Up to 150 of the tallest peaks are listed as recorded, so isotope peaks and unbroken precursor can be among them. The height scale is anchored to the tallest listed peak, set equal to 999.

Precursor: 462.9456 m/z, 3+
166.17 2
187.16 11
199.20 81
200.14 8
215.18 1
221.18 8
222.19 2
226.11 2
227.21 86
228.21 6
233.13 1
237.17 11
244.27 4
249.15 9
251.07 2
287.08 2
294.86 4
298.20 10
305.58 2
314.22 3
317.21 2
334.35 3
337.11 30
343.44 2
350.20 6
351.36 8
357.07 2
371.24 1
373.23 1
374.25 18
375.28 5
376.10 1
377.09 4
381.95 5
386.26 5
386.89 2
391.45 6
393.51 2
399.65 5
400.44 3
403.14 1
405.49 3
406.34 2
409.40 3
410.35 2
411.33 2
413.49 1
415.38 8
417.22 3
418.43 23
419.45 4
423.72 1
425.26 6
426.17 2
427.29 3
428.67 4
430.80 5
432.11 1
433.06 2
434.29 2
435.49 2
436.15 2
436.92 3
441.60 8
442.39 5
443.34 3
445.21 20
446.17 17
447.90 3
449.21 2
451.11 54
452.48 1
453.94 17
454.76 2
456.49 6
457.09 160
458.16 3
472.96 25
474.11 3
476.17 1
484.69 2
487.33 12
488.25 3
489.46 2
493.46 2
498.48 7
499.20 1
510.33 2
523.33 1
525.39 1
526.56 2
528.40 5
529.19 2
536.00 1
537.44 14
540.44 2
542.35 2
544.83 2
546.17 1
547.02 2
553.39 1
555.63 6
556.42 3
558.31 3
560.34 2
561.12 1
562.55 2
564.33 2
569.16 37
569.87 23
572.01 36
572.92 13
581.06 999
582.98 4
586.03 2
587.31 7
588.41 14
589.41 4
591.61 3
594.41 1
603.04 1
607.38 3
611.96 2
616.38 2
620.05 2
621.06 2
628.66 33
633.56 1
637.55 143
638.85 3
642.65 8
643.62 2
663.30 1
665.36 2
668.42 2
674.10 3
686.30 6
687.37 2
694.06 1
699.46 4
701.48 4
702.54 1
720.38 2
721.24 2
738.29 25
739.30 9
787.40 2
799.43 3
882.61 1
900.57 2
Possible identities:
  ILSEDKLTIGGIK: 99%
PTMs: none | Monoisotopic mass: 1385.8130 Da | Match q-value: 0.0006 | Organism: Homo sapiens | Termini: one end was not made by the enzyme
Assignments: y11^2 = 581.06 | p-H2O^3 = 457.09 | y12^2 = 637.55 | b2 = 227.21 | a2 = 199.20 | b8^2 = 451.11 | y11-H2O^2 = 572.01 | y12-H2O^2 = 628.66 | y9^2 = 472.96

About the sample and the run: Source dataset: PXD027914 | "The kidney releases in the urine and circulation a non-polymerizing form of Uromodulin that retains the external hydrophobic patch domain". The sample derives from Homo sapiens. Conditions of this sample: method: Orbitrap Fusion Lumos, trypsin digest, CID. Peptides were produced with trypsin as the protease. Ion dissociation was performed by CID. Expect fragment mass errors of up to 0.5 m/z.